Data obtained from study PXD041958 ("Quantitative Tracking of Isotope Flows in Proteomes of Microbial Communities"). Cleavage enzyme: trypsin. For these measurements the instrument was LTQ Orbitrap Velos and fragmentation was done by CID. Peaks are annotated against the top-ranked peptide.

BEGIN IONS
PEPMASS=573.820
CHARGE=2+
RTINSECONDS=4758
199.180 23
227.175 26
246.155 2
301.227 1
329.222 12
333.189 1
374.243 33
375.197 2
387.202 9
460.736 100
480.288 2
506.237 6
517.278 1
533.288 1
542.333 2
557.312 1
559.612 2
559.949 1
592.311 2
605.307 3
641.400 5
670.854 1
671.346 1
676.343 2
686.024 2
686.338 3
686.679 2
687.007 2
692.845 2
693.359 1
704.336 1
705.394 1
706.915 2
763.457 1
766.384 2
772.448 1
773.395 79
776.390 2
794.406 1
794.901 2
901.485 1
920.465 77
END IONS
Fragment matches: a2 = 199.180; b2 = 227.175; y2 = 246.155; b3 = 374.243; y3 = 375.197; y7 2+ = 387.202; y8 2+ = 460.736; y4 = 506.237; y9 2+ = 517.278; b5 = 542.333; y5 = 605.307; b6 = 641.400; y6 = 676.343; b7 = 772.448; y7 = 773.395; b8 = 901.485; y8 = 920.465
Best match: IIFPAVMEAR, near certain, 99%
Calculated monoisotopic mass: 1145.6267 Da; Explained intensity: 88%; Backbone bonds with an ion: 8 of 9; Neutral mass: 1145.625 Da